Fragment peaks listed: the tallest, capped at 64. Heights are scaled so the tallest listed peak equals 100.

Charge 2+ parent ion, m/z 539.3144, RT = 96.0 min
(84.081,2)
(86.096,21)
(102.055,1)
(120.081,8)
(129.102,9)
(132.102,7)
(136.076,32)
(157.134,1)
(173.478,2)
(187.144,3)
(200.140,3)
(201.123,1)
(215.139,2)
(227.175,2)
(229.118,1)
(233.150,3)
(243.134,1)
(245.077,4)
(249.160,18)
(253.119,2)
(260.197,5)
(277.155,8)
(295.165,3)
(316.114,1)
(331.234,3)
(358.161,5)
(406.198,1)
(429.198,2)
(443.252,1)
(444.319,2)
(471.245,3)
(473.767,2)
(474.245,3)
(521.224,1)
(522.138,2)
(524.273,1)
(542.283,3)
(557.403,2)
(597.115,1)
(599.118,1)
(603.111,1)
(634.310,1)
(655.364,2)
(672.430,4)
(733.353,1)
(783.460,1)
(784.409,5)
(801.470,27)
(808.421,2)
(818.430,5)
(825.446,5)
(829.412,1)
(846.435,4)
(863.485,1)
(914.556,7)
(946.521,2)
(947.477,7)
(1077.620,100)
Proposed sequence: YLEDILAKL 99%
PTMs: none
Molecular formula: C51H84N10O15
Share of listed intensity explained: 79%
Bond coverage: 8 of 8
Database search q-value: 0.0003
Protein match: ATP-dependent RNA helicase DHX30 (DHX30, Q7L2E3)
Residues: 622-630
Neutral mass: 1076.614 Da
Residues whose order the peaks leave open: none
What each peak is: 84.081 immonium K-NH3, 86.096 immonium L/I, 102.055 immonium E, 132.102 y1, 136.076 immonium Y, 200.140 internal AK, 201.123 internal DI-CO, 215.139 internal LE-CO, 227.175 internal IL, 229.118 internal DI, 243.134 internal LE, 245.077 internal ED, 249.160 a2, 260.197 y2, 277.155 b2, 331.234 y3, 358.161 internal LED, 406.198 b3, 444.319 y4, 471.245 internal LEDI, 473.767 b8^2, 521.224 b4, 557.403 y5, 634.310 b5, 672.430 y6, 783.460 y7-H2O, 801.470 y7, 818.430 b7, 914.556 y8, 946.521 b8, 1077.620 precursor

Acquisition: The sample is from Homo sapiens. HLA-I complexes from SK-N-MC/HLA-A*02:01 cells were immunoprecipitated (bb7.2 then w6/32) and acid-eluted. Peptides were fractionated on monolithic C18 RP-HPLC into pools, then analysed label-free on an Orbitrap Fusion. Sample conditions: run type: fraction series; strain: SK-N-MC expressing HLA-A*02:01; material: cells; health: Ewing sarcoma; treatment: untreated; extract: HLA class I peptides (bb7.2 immunoprecipitation); fraction: 1. The peptides under study were measured in the absence of a protease digestion step. These spectra were measured on Orbitrap Fusion.